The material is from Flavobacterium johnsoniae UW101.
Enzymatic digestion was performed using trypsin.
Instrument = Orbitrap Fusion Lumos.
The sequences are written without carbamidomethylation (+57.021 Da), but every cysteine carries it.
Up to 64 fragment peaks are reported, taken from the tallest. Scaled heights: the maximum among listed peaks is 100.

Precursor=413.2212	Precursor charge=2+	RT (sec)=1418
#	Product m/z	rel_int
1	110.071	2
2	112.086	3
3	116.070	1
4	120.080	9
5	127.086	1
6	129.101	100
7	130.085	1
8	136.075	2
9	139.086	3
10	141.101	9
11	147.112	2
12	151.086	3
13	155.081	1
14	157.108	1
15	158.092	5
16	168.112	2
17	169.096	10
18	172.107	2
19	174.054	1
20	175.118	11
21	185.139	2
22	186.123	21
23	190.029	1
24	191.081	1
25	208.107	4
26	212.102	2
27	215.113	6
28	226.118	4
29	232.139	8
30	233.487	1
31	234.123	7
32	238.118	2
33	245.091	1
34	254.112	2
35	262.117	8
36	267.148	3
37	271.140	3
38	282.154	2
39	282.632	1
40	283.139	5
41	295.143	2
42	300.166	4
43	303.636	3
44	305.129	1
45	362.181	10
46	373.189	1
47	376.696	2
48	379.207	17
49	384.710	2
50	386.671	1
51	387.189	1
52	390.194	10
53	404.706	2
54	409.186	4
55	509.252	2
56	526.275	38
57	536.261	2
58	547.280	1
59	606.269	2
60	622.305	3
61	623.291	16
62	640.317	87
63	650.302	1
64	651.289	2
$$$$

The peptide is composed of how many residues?
The peptide is 7 residues long.

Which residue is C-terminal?
Arginine [R].

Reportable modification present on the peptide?
None to report.

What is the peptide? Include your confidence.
{"GKNFFGR": "99%"}

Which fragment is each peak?
640.32 -> y5, 526.28 -> y4, 186.12 -> b2, 379.21 -> y3, 623.29 -> y5-NH3, 175.12 -> y1, 169.10 -> b2-NH3, 362.18 -> y3-NH3, 120.08 -> imm(F), 232.14 -> y2, 262.12 -> internal NF, 234.12 -> internal NF-CO, 215.11 -> y2-NH3, 283.14 -> b3-NH3, 158.09 -> y1-NH3, 300.17 -> b3, 409.19 -> internal NFF, 267.15 -> internal FF-CO, 112.09 -> imm(R-NH3), 509.25 -> y4-NH3, 168.11 -> b2-H2O, 404.71 -> prec-NH3++, 295.14 -> internal FF, 282.15 -> b3-H2O, 384.71 -> y6++, 157.11 -> y1-H2O

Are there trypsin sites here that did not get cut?
Missed cleavages: 1; C-terminal to K2.

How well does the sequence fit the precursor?
Calculation gives m/z 413.2219, hence an error of -1.8 ppm.